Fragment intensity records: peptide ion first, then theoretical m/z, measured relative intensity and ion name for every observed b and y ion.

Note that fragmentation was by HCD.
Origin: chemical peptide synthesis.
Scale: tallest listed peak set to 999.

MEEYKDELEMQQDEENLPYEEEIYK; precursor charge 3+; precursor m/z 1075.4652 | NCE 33
1. 261.090 : 179 "b2"
2. 390.133 : 104 "b3"
3. 535.756 : 123 "y8++"
4. 552.303 : 108 "y4"
5. 1038.445 : 140 "b8"
6. 1070.504 : 999 "y8"
7. 1167.487 : 204 "b9"

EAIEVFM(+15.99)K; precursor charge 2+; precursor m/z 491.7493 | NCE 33
1. 147.113 : 218 "y1"
2. 201.087 : 427 "b2"
3. 294.148 : 662 "y2"
4. 314.171 : 92 "b3"
5. 391.709 : 43 "y6++"
6. 441.217 : 999 "y3"
7. 443.214 : 27 "b4"
8. 540.285 : 756 "y4"
9. 669.328 : 873 "y5"
10. 782.412 : 207 "y6"
11. 853.449 : 42 "y7"

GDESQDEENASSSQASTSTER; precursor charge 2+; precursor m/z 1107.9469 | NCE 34
1. 173.056 : 247 "b2"
2. 175.119 : 999 "y1"
3. 1454.635 : 600 "y14"
4. 1583.678 : 413 "y15"